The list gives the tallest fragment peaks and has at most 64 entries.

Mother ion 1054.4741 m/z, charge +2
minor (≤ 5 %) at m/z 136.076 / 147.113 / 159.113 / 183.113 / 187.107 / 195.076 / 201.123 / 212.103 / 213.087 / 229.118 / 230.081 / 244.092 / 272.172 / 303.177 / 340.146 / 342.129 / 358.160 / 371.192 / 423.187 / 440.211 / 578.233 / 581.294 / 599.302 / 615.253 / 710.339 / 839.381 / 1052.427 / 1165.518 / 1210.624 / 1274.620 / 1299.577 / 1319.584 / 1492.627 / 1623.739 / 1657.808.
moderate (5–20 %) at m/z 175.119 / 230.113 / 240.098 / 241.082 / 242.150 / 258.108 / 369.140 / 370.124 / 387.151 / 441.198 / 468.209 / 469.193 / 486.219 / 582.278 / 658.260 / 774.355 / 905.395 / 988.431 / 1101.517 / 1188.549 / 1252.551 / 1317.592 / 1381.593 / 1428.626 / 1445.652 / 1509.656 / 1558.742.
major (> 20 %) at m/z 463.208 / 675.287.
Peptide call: QEEVLQESLM[Oxidation]MVPDC[Carbamidomethyl]QR
Certainty: 0.98
Modifications: oxidation on M10 and carbamidomethylation on C15
Chemical formula: C85H142N24O32S3
Theoretical neutral mass: 2106.9384 Da
Share of listed intensity explained: 87%
Precursor neutral mass: 2106.934 Da
Fragment matches:
- 175.119: y1
- 183.113: internal-SL-H2O
- 201.123: internal-SL
- 213.087: internal-PD
- 229.118: internal-EV
- 230.113: a2
- 240.098: b2-H2O
- 241.082: b2-NH3
- 242.150: internal-LQ
- 258.108: b2
- 303.177: y2
- 340.146: internal-EEV-H2O
- 358.160: internal-EEV
- 369.140: b3-H2O
- 370.124: b3-NH3
- 371.192: internal-LQE
- 387.151: b3
- 463.208: y3
- 468.209: b4-H2O
- 469.193: b4-NH3
- 486.219: b4
- 578.233: y4
- 581.294: b5-H2O
- 582.278: b5-NH3
- 599.302: b5
- 658.260: y5-NH3
- 675.287: y5
- 710.339: b6-NH3
- 774.355: y6
- 839.381: b7-NH3
- 905.395: y7
- 988.431: y8-CH4SO
- 1052.427: y8
- 1101.517: y9-CH4SO
- 1165.518: y9
- 1188.549: y10-CH4SO
- 1252.551: y10
- 1317.592: y11-CH4SO
- 1381.593: y11
- 1445.652: y12-CH4SO
- 1492.627: y12-NH3
- 1509.656: y12
- 1558.742: y13-CH4SO
- 1657.808: y14-CH4SO

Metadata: Species in the dataset: Spodoptera frugiperda and Trichoplusia ni. Proteins were cut into peptides with trypsin. The peak lists were processed by MaxQuant, which moves fragments of known charge to their 1+ m/z.